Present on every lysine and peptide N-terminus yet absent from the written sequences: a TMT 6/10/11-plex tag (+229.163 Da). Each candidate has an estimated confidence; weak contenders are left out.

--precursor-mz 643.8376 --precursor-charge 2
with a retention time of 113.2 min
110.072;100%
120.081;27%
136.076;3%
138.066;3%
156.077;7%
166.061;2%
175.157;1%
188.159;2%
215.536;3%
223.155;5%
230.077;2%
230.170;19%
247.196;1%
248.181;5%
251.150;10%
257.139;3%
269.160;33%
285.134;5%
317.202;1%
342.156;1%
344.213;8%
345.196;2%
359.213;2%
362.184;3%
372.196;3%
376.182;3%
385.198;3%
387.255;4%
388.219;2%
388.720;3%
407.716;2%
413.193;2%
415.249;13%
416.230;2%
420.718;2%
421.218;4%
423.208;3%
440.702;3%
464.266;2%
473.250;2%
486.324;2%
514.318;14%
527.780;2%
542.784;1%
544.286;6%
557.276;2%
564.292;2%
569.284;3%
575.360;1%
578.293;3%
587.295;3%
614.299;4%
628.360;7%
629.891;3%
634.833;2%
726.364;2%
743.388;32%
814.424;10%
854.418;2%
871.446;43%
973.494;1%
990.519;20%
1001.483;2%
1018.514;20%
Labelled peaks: 269.160: y2 +HL; 416.230: y3 +F; 473.250: y4 +G; 544.286: y5 +A; 344.213: b1 +N; 415.249: b2 +A; 514.318: b3 +V; 628.360: b4 +N; 743.388: b5 +D; 814.424: b6 +A; 871.446: b7 +G; 1018.514: b8 +F; 578.293: b9++ +H; 251.150: y2-H2O; 726.364: b5-NH3; 854.418: b7-NH3; 1001.483: b8-NH3; 569.284: b9-H2O++; 387.255: a2; 486.324: a3; 990.519: a8; 634.833: parent-H2O++; 230.077: internal ND; 257.139: internal FH-CO; 285.134: internal FH; 342.156: internal GFH; 413.193: internal AGFH; 110.072: immonium H; 120.081: immonium F; 230.170: whole tag
Leading candidate: NAVNDAGFHL [confident]
Formula: C54[13C]4H88N15[15N]O17; Bond coverage: 9 of 9; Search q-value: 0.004; Protein match: Calpain-3 (CAPN3, P20807); Location: 749-758; Taxon: Homo sapiens; Specificity: one end was not made by the enzyme; Stretches of unproven order: none

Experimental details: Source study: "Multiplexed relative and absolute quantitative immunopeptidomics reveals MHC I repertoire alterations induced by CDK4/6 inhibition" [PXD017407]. The sample under study is from Homo sapiens. Experimental condition: strain: IPC-298; material: cultured cells; extract: MHC class I immunoprecipitated peptides. The sample was digested using trypsin. Acquisition: HCD on Q Exactive HF.